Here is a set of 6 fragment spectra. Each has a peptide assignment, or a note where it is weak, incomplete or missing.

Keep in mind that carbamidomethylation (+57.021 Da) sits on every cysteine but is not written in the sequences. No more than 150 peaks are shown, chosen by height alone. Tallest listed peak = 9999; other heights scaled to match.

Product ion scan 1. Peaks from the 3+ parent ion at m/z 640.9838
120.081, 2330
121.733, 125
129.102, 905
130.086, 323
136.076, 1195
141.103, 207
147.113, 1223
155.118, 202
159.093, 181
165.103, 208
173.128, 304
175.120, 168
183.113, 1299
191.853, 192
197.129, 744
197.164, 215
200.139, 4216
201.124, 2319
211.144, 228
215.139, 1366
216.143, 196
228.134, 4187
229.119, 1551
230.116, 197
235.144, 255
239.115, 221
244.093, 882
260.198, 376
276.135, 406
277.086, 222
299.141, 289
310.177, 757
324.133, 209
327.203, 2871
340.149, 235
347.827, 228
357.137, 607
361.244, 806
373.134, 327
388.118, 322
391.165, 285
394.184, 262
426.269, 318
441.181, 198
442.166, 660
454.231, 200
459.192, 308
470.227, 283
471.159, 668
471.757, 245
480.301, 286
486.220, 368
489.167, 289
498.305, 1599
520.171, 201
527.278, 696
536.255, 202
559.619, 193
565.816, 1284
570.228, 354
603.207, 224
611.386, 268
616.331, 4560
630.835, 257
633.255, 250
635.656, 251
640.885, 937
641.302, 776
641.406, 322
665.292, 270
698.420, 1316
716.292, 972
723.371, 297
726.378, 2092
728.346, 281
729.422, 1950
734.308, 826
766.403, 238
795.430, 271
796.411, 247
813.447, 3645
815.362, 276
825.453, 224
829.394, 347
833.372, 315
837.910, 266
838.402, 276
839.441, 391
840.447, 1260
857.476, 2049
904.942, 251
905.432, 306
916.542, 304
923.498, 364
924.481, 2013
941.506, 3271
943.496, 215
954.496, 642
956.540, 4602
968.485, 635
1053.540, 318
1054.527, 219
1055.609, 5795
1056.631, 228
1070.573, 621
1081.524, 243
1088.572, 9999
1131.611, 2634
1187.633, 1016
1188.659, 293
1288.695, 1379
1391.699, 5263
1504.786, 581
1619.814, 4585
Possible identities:
1) LDQEM[+15.9949]TVFQDSLHTLK [0.99]
Fragment matches: y9 1088.572, y7 813.447, y8 941.506, imm. F 120.081, a2 201.124, y8-NH3 924.481, y4 498.305, b2 229.119, y11 1288.695, y6 698.420, y1 147.113, y10 1187.633, b6-H2O 716.292, y1-H2O 129.102, b6 734.308, y3 361.244, y9-H2O 1070.573, y2 260.198, b4 486.220, y8-H2O 923.498, internal DQE 373.134, y1-NH3 130.086, b7 833.372, internal FQD 391.165, b7-H2O 815.362, y14-NH3(2+) 838.402, y7-H2O 795.430, y5 611.386, y14-H2O(2+) 837.910, b5 633.255, b3-NH3 340.149, internal DQEM[+15.9949] 520.171

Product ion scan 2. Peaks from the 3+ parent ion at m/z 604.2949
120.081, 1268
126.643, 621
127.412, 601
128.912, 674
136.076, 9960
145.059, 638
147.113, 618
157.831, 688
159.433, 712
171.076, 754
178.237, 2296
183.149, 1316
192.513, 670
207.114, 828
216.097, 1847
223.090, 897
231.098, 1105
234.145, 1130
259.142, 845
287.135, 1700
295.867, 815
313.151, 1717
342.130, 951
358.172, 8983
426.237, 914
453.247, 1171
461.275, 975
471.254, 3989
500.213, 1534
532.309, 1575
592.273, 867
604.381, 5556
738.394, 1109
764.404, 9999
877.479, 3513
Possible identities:
1) GDYPLECVLTMANISK [0.90]
Fragment matches: y7 764.404, imm. Y 136.076, y8 877.479, y5 532.309, y2 234.145, y13(2+) 738.394, y4 461.275, a2 145.059, y1 147.113

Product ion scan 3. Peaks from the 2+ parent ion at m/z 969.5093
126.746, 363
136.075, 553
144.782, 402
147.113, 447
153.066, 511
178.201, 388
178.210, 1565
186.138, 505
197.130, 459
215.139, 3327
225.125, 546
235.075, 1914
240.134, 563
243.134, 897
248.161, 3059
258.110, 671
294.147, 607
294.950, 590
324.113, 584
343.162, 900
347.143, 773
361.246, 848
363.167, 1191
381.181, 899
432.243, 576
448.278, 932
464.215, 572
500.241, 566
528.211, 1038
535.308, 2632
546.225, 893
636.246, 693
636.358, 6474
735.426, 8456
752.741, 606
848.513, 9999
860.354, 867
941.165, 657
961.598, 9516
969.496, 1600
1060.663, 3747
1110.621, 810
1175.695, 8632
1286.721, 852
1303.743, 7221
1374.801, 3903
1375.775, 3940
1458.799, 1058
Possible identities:
1) ELSSM[+15.9949]AQDVIIVTSSLTK [0.99]
Fragment matches: y8 848.513, y9 961.598, y11 1175.695, y7 735.426, y12 1303.743, y6 636.358, y13 1374.801, y10 1060.663, a2 215.139, y2 248.161, y5 535.308, internal SM[+15.9949] 235.075, y4 448.278, internal QDV 343.162, b2 243.134, b5-H2O 546.225, b8-H2O 860.354, y12-NH3 1286.721, y3 361.246, b2-H2O 225.125, y1 147.113

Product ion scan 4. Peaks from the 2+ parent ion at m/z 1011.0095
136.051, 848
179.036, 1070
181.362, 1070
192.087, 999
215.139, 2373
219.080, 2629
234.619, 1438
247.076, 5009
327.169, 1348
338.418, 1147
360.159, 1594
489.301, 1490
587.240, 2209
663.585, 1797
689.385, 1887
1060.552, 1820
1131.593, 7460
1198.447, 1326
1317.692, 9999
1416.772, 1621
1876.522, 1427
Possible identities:
1) DMLTGSVSVAEIEAELQTK [0.90]
Fragment matches: y12 1317.692, y10 1131.593, b2 247.076, a2 219.080, internal LT 215.139, y6 689.385, y9 1060.552, y13 1416.772, b3 360.159, y4 489.301

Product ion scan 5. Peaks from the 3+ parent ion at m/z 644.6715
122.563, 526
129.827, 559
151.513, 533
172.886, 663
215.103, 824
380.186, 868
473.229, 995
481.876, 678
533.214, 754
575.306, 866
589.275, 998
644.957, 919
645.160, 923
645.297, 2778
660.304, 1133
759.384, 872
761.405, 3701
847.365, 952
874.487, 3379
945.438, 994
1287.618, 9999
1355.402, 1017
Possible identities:
1) QM[+15.9949]AEIAVDAILSVADLEK [0.90]
Fragment matches: y7 761.405, y8 874.487, b6 660.304, b5 589.275, b9 945.438, b7 759.384, y5 575.306

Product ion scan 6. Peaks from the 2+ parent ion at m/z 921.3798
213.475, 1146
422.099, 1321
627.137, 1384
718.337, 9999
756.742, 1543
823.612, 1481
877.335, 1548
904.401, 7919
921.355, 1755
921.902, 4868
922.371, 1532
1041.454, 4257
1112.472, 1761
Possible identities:
1) AQDGEDNAHGEPEESTR [0.60]
Fragment matches: y6 718.337, y8 904.401, y9 1041.454, y16-NH3(2+) 877.335

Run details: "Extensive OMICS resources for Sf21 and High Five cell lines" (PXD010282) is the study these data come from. Species in the dataset: Spodoptera frugiperda and Trichoplusia ni. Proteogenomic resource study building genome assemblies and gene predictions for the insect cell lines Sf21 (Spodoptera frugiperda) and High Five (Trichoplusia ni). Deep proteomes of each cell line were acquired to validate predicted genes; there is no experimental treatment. Proteins were cut into peptides with trypsin. Fragment m/z values are singly charged equivalents where a charge could be assigned, and as recorded otherwise.